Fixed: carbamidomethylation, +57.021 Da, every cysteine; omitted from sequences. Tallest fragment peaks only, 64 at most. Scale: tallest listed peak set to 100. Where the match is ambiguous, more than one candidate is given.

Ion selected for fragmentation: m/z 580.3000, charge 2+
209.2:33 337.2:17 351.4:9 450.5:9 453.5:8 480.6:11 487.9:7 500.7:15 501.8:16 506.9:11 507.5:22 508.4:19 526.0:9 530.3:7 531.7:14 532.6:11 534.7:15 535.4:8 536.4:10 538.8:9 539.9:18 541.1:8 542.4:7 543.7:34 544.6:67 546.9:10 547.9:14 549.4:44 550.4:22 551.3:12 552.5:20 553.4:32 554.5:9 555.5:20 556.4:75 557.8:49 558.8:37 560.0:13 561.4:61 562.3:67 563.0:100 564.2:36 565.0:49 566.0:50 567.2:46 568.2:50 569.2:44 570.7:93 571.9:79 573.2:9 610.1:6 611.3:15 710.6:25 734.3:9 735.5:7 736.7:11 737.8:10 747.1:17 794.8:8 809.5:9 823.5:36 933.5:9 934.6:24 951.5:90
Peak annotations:
mz,ion
209.2,b2
337.2,b3
351.4,y3
450.5,b4
549.4,b5
611.3,y5
710.6,y6
809.5,b7
823.5,y7
934.6,y8-NH3
951.5,y8
Interpretation: AHQLVMEGFK - confident
Modified residues: none; Formula: C52H82N14O14S; Mass error: -0.1 ppm; Backbone bonds with an ion: 5 of 9; Order not fixed by the main ion series: A1-H2, M6-E7, G8-K10

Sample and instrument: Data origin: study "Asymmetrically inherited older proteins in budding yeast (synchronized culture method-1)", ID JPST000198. The sample was taken from Saccharomyces cerevisiae. Digestion protease: trypsin. The instrument in this experiment was LTQ Orbitrap. Low-resolution MS/MS; allow 0.5 m/z on fragment masses.